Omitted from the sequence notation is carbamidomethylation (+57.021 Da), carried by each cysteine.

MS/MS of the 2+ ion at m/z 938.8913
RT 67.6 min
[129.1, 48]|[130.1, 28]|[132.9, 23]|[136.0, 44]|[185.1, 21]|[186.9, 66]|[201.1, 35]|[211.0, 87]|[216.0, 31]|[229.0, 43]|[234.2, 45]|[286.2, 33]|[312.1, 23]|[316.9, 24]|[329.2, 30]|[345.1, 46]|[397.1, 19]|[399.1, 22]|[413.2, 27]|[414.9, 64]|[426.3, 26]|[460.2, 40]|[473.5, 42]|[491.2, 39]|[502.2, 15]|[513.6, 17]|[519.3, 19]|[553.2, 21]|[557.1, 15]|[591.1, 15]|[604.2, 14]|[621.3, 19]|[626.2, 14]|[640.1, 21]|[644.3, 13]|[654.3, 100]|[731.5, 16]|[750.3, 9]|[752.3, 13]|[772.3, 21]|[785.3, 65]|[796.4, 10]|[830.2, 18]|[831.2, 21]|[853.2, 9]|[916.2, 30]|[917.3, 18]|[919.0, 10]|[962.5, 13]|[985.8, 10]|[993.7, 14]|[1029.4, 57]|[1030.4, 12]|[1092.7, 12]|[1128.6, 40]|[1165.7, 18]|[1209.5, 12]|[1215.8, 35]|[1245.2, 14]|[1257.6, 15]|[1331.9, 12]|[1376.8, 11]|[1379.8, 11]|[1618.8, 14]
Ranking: {"(ac)-ADGESCSVLMMYQESK": "80%"}
Identified fragments: 234.2 y2, 491.2 y4, 654.3 y5, 785.3 y6, 916.2 y7, 1029.4 y8, 1128.6 y9, 1215.8 y10, 796.4 y13(2+), 229.0 b2, 286.2 b3, 414.9 b4, 502.2 b5, 129.1 y1-H2O, 211.0 b2-H2O, 397.1 b4-H2O, 644.3 b6-H2O, 830.2 b8-H2O, 201.1 a2, 136.0 Y immonium, 917.3 y7 M+1, 1030.4 y8 M+1

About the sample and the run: The analysed material came from Danio rerio. The study characterises extracellular vesicles (exosomes) in zebrafish using CD63-pHluorin as a marker. EVs from cultured zebrafish fibroblasts were profiled first. Then EVs from dissociated 3 dpf embryos expressing CD63-pHluorin in the yolk syncytial layer were enriched by GFP-trap and compared with a background pull-down from non-expressing control embryos. Digest: trypsin. Mass spectrometer LTQ Orbitrap, fragmentation HCD. Fragment masses are of low resolution, good to about 0.5 m/z.